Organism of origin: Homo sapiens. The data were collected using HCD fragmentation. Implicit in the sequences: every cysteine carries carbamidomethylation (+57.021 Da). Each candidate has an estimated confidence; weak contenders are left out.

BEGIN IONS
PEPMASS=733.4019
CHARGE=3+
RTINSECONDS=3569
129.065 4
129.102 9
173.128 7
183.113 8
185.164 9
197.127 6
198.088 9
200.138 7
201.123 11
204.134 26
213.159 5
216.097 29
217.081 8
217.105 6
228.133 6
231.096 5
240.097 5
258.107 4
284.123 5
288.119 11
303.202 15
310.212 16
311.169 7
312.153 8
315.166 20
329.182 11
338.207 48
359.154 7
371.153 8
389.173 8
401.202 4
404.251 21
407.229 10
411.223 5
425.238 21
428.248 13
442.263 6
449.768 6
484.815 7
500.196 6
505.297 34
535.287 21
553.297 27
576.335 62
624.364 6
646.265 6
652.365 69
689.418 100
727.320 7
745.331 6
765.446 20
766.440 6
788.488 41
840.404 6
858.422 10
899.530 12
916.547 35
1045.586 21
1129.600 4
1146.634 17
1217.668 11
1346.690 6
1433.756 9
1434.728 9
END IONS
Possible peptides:
1. [-17.0265]-QIISQVISEATEQVLATTVGK (very high)
Elemental formula: C96H164N24O34
Mass error: -0.1 ppm
Explained intensity: 87%
Protein match: A-kinase anchor protein 1, mitochondrial (AKAP1, Q92667)
Taxon: Homo sapiens
Neutral mass: 2197.184 Da
Residues the ladder does not order: Q1-I3, S8-E9, G20-K21
Peak identities:
mz,ion
204.134,y2 +GK
303.202,y3 +V
404.251,y4 +T
505.297,y5 +T
576.335,y6 +A
689.418,y7 +L
788.488,y8 +V
916.547,y9 +Q
1045.586,y10 +E
1146.634,y11 +T
1217.668,y12 +A
1433.756,y14 +SE
338.207,b3 +[-17.0265]-QII
425.238,b4 +S
553.297,b5 +Q
652.365,b6 +V
765.446,b7 +I
129.102,y1-H2O
449.768,y9-H2O(2+)
1129.600,y11-NH3
407.229,b4-H2O
535.287,b5-H2O
197.127,a2
310.212,a3
173.128,int IS-CO
183.113,int IS-H2O
185.164,int VI-CO
198.088,int SQ-H2O
200.138,int QV-CO
201.123,int IS
213.159,int VI
216.097,int SQ
217.081,int SE
228.133,int QV
231.096,int TE
240.097,int EQ-H2O
258.107,int EQ
288.119,int SEA
311.169,int ISQ-H2O
315.166,int SQV
329.182,int ISQ
359.154,int TEQ
401.202,int ISEA
428.248,int ISQV
442.263,int IISQ